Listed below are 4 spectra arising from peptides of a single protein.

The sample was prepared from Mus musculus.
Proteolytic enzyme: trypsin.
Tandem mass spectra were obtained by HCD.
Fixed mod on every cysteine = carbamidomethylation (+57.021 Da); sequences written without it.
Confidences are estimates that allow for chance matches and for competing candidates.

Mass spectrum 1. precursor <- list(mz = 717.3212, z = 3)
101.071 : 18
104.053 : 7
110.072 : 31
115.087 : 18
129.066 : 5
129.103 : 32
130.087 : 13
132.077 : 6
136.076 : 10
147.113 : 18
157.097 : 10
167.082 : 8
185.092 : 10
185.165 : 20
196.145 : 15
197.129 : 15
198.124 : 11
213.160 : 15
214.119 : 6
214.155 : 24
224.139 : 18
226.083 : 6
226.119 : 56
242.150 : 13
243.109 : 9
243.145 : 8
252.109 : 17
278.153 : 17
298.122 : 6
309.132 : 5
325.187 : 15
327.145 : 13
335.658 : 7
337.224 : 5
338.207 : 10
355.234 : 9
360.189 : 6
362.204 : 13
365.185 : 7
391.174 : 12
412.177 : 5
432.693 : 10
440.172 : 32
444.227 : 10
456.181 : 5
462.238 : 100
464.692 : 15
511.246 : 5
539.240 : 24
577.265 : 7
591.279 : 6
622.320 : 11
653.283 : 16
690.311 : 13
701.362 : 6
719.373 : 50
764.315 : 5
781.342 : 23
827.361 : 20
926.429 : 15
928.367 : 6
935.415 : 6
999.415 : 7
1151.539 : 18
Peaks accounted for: 147.113 [y1], 278.153 [y2], 365.185 [y3], 462.238 [y4], 577.265 [y5], 827.361 [y7], 926.429 [y8], 1151.539 [y10], 252.109 [b2], 309.132 [b3], 440.172 [b4], 539.240 [b5], 653.283 [b6], 327.145 [b6(2+)], 781.342 [b7], 391.174 [b7(2+)], 464.692 [b8(2+)], 999.415 [b9], 129.103 [y1-H2O], 130.087 [y1-NH3], 444.227 [y4-H2O], 764.315 [b7-NH3], 456.181 [b8-NH3(2+)], 935.415 [b9-CH4SO], 412.177 [a4], 511.246 [a5], 157.097 [internal PS-CO], 167.082 [internal PS-H2O], 185.092 [internal PS], 198.124 [internal PQ-CO], 214.119 [internal VN], 226.119 [internal PQ], 243.109 [internal NQ], 325.187 [internal PQV], 690.311 [internal PQVSYD], 101.071 [Imm-Q], 104.053 [Imm-M], 110.072 [Imm-H], 136.076 [Imm-Y]
ID: HNGMVNQM(+15.99)APQVSYDPSMK, probability 99%
Probable co-eluting peptide: QLIVGVNKM(+15.99)DSTEPPYSQK (3+), giving 242.150 [b2], 355.234 [b3], 362.204 [y3], 622.320 [y5], 719.373 [y6]

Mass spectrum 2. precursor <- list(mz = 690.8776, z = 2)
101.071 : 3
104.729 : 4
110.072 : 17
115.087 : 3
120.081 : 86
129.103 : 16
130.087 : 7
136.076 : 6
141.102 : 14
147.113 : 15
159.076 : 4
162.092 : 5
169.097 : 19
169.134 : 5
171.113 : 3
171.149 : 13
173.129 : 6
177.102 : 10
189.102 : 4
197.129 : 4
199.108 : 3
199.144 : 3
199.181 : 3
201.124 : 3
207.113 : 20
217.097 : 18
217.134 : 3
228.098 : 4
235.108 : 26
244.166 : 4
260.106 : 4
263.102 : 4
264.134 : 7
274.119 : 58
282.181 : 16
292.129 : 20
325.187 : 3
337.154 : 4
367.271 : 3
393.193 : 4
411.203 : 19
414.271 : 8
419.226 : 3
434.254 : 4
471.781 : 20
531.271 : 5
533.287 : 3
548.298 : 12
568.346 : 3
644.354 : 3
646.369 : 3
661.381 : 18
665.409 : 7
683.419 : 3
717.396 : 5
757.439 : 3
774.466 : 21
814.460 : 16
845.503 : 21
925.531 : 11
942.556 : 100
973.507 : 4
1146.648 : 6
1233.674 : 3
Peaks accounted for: 147.113 [y1], 434.254 [y3], 548.298 [y4], 661.381 [y5], 774.466 [y6], 845.503 [y7], 942.556 [y8], 471.781 [y8(2+)], 1146.648 [y10], 1233.674 [y11], 235.108 [b2], 292.129 [b3], 129.103 [y1-H2O], 130.087 [y1-NH3], 531.271 [y4-NH3], 644.354 [y5-NH3], 757.439 [y6-NH3], 925.531 [y8-NH3], 217.097 [b2-H2O], 274.119 [b3-H2O], 207.113 [a2], 264.134 [a3], 141.102 [internal PA-CO], 169.097 [internal PA], 282.181 [internal PAL], 665.409 [internal PALINR], 120.081 [Imm-F]
ID: FSGFPALINRMK, probability 99%

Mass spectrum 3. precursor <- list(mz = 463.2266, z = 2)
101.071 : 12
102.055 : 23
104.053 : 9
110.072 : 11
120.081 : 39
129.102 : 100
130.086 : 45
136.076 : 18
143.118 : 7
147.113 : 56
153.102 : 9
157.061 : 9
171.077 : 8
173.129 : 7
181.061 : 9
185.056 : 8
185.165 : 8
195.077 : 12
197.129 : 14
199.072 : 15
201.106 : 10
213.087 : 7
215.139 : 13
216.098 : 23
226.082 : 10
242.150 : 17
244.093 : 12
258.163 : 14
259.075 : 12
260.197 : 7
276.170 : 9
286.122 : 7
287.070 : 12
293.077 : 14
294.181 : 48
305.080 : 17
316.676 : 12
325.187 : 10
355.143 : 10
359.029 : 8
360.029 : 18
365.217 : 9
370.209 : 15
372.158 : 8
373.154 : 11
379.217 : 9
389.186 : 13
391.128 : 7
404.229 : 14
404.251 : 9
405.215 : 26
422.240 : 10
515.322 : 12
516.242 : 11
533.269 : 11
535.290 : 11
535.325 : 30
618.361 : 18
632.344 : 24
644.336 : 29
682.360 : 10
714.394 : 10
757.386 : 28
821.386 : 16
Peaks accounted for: 147.113 [y1], 294.181 [y2], 422.240 [y3], 535.325 [y4], 682.360 [y5], 244.093 [b2], 391.128 [b3], 129.102 [y1-H2O], 130.086 [y1-NH3], 276.170 [y2-H2O], 404.229 [y3-H2O], 405.215 [y3-NH3], 618.361 [y5-CH4SO], 226.082 [b2-H2O], 216.098 [a2], 389.186 [internal M(+15.99)LQ], 101.071 [Imm-Q], 102.055 [Imm-E], 104.053 [Imm-M], 120.081 [Imm-F]
ID: NEM(+15.99)LQFK, probability 99%

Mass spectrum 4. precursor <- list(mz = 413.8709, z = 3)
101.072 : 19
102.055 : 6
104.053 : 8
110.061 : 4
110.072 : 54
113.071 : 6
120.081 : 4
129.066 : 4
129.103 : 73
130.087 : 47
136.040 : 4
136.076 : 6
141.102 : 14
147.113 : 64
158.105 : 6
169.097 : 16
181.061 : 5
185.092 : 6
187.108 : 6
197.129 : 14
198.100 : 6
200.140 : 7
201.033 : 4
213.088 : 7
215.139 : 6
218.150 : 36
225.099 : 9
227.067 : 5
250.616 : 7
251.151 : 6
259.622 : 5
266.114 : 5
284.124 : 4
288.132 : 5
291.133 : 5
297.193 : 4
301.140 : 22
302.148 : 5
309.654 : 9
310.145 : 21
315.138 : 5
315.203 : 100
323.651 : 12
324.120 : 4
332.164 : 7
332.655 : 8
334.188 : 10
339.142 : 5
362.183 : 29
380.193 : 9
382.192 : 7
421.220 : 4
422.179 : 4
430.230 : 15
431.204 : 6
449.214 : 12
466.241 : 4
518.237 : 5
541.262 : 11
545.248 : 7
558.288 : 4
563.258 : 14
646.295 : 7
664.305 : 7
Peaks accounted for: 147.113 [y1], 218.150 [y2], 315.203 [y3], 158.105 [y3(2+)], 430.230 [y4], 558.288 [y5], 380.193 [b3], 129.103 [y1-H2O], 130.087 [y1-NH3], 200.140 [y2-H2O], 297.193 [y3-H2O], 541.262 [y5-NH3], 362.183 [b3-H2O], 449.214 [b4-H2O], 563.258 [b5-H2O], 664.305 [b6-H2O], 332.655 [b6-H2O(2+)], 102.055 [a1], 215.139 [a2], 141.102 [internal PA-CO], 169.097 [internal PA], 185.092 [internal DP-CO], 213.088 [internal DP], 225.099 [internal HS], 251.151 [internal LH], 284.124 [internal DPA], 339.142 [internal HSN], 101.072 [Imm-Q], 110.072 [Imm-H]
ID: ELHSNTQDPAK, probability 99%

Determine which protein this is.
Sucrase-isomaltase, intestinal (Mgam, A0A571BF69).